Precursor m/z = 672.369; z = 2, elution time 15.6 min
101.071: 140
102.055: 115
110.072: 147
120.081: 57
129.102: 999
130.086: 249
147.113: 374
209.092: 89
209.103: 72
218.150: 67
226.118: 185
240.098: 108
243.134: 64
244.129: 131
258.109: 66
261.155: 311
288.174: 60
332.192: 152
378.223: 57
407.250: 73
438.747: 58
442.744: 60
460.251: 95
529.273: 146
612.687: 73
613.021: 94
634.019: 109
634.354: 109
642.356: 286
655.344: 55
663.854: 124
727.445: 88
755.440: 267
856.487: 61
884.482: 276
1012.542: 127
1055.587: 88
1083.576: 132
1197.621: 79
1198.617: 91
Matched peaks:
- 101.07: Imm-Q
- 102.06: Imm-E
- 129.10: y1-H2O
- 130.09: y1-NH3
- 147.11: y1
- 240.10: int(EQ-H2O)
- 243.13: int(EI)
- 244.13: y2-NH3
- 258.11: int(EQ)
- 261.16: y2
- 332.19: y3
- 378.22: b7++
- 442.74: b8++
- 460.25: y4
- 529.27: b5
- 642.36: b6
- 663.85: precursor-NH3++
- 727.45: a7
- 755.44: b7
- 856.49: a8
- 884.48: b8
- 1012.54: b9
- 1055.59: a10
- 1083.58: b10
- 1197.62: b11
- 1198.62: b11 13C
Assignment: RAATEIIEQANK [0.99]
Molecular formula: C56H98N18O20; Theoretical neutral mass: 1342.7205 Da; Explained intensity: 79%; Neutral mass: 1342.723 Da; Residues the ladder does not order: R1-E5

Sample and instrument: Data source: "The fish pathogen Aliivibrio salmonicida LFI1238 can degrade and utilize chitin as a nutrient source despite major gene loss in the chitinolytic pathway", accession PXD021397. Sample from Aliivibrio salmonicida LFI1238. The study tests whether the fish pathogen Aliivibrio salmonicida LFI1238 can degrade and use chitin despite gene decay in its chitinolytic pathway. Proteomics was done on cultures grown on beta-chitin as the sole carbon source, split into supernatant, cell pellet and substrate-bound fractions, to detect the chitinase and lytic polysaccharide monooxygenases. Recorded for this sample: strain: LFI1238; medium: minimal medium with 1% beta-chitin as sole carbon source; time: mid-exponential phase. The protease used was trypsin. Data were collected with HCD fragmentation on Q Exactive.